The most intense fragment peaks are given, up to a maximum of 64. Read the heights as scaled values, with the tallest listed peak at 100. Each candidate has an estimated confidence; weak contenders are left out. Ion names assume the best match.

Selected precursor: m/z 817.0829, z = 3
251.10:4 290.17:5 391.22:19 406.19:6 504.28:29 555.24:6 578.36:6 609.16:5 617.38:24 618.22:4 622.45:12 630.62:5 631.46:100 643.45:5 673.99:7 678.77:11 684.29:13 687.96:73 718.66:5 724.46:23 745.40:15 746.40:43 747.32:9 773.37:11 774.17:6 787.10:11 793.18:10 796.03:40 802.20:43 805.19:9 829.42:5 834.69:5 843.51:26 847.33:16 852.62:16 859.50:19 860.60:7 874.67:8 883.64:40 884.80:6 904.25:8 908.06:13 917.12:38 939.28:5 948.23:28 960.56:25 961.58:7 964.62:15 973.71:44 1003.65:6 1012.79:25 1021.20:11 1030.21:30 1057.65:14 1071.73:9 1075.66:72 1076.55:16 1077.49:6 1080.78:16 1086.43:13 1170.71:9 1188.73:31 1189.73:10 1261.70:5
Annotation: b8(2+) 631.46, b9(2+) 687.96, y9 1075.66, b14(2+) 973.71, y12(2+) 802.20, y6 746.40, b11(2+) 796.03, y13(2+) 883.64, b13(2+) 917.12, y10 1188.73, b15(2+) 1030.21, y4 504.28, y14(2+) 948.23, b12-H2O(2+) 843.51, y8 960.56, y15(2+) 1012.79, y5 617.38, y16(3+) 724.46, y3 391.22, y7 859.50, y9 isotope 1076.55, b16(2+) 1080.78, b12(2+) 852.62, b6 847.33, b14-H2O(2+) 964.62, b10(2+) 745.40, b5 684.29, b13-H2O(2+) 908.06, y16(2+) 1086.43, b15-H2O(2+) 1021.20, b11-H2O(2+) 787.10, y10 isotope 1189.73, y12-H2O(2+) 793.18, b16-H2O(2+) 1071.73, y6 isotope 747.32, y13-H2O(2+) 874.67, b7 904.25, y8 isotope 961.58, y7 isotope 860.60, y15-H2O(2+) 1003.65, b4 555.24, b8 1261.70, b6-H2O 829.42, y2 290.17, a2 251.10, y5 isotope 618.22
Match: DYFEEYGK(+229.16)IDTIEIITDR
Match confidence: high
Theoretical neutral mass: 2448.2263 Da
Mass error: +0.2 ppm
Intensity explained: 89%
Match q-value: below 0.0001
Protein match: Heterogeneous nuclear ribonucleoproteins A2/B1 (HNRNPA2B1, P22626)
Location: 130-147
Neutral mass: 2448.227 Da
Order not shown by the fragments: D1-Y2, D17-R18

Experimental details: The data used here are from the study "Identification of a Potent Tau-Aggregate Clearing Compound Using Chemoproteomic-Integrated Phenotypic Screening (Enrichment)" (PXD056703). Sample from Homo sapiens. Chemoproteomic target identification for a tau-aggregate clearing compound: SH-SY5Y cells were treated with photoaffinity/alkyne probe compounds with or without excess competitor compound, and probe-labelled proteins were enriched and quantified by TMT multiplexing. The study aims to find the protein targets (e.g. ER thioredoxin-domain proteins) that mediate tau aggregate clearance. Sample details: strain: SH-SY5Y; material: cell lysate; extract: streptavidin enrichment of probe-labelled proteins. The protease here was trypsin. Spectra were acquired by CID fragmentation; the instrument was Orbitrap Fusion Lumos. Fragment m/z values are accurate only to about 0.5.